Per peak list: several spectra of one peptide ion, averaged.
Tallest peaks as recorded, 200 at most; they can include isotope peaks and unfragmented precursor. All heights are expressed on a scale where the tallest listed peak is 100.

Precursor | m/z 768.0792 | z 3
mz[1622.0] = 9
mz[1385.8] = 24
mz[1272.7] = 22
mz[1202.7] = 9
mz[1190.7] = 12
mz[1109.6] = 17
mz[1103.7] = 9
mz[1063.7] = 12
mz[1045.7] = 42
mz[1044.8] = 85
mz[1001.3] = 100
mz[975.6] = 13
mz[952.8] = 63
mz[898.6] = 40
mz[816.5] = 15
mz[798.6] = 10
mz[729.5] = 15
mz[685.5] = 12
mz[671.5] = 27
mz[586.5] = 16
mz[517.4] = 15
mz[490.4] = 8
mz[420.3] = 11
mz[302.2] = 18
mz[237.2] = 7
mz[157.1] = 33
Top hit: TISPPGQHVINLFVQYTPYK (0.90)
Backbone bonds with an ion: 9 of 19
Fragment ions: y5 (671.5), y7 (898.6), y8 (1045.7), y10 (1272.7), y11 (1385.8), y13 (1622.0), y16²⁺ (952.8), y17²⁺ (1001.3), y18²⁺ (1044.8), b3 (302.2), b15²⁺ (816.5), y4-H2O (490.4)

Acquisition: Species: Zea mays. Ions fragmented via HCD. MS2 resolution: low (0.5 m/z tolerance).